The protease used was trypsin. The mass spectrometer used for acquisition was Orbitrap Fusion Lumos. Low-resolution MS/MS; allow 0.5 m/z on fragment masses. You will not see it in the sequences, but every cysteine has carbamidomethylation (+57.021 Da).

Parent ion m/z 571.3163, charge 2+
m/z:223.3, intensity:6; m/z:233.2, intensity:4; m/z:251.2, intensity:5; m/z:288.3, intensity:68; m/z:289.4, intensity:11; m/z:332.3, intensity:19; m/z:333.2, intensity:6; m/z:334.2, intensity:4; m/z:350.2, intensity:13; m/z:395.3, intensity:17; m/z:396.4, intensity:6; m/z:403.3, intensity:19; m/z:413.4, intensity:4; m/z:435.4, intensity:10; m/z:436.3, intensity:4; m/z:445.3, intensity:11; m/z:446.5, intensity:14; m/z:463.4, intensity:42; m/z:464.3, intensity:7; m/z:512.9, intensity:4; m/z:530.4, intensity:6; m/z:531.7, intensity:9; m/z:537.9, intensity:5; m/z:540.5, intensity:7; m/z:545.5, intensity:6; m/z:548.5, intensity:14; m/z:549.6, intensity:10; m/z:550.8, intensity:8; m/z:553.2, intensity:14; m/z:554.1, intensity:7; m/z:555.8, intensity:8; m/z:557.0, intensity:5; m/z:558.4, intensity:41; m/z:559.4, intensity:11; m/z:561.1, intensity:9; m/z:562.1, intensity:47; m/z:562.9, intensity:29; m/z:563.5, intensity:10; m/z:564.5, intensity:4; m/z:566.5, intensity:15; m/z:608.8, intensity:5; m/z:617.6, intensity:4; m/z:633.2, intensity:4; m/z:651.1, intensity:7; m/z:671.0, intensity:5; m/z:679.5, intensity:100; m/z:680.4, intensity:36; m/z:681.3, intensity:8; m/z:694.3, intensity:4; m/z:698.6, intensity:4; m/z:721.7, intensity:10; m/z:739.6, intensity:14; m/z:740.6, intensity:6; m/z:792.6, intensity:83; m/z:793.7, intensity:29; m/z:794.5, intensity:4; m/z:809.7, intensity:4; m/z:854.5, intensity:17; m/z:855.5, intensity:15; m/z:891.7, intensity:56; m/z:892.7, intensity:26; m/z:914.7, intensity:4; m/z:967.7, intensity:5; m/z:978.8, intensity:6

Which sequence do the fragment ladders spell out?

The precursor at m/z 571.3163, charge 2+, has a neutral mass of 1140.618 Da.

Here is the y series, read from the C-terminus and starting from water plus a proton (19.018):
y2 288.3: +269.3 = tentatively L/I + R, order unknown
y3 403.3: +115.0 = D
y4 566.5: +163.2 = Y
y5 679.5: +113.0 = L/I
y6 792.6: +113.1 = L/I
y7 891.7: +99.1 = V
From: last y ion; to: whole peptide (MH+); difference: 249.9 = tentatively H + L/I, or S + Y, order unknown

The b ions, taken from the N-terminus, build up from a proton (1.007):
b2 251.2: +250.2 = tentatively H + L/I, or S + Y, order unknown
b3 350.2: +99.0 = V
b4 463.4: +113.2 = L/I
b6 739.6: +276.2 = tentatively E + F, or E + M(+15.99), or L/I + Y, order unknown
b7 854.5: +114.9 = D
b8 967.7: +113.2 = L/I
Last b ion to MH+ minus water: 155.9 = R

From these steps alone: <250.2>VLLYDLR. Each L may be isoleucine.

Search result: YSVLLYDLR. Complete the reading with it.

250.2 Da is YS, whose residues add up to 250.095.
The whole peptide comes to 1140.618 Da, against 1140.618 measured.

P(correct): 0.99
Ions assigned:
y2	288.3
y3	403.3
y4	566.5
y5	679.5
y6	792.6
y7	891.7
y7^2+	446.5
b2	251.2
b3	350.2
b4	463.4
b6	739.6
b7	854.5
b8	967.7
b2-18	233.2
b3-18	332.3
b4-18	445.3
b5-18	558.4
a2	223.3
a4	435.4
y4-18 or a5	548.5
precursor-18^2+	562.1
b4 13C	464.3
b5-18 13C	559.4
y5 13C	680.4
b6 13C	740.6
y6 13C	793.7
y7 13C	892.7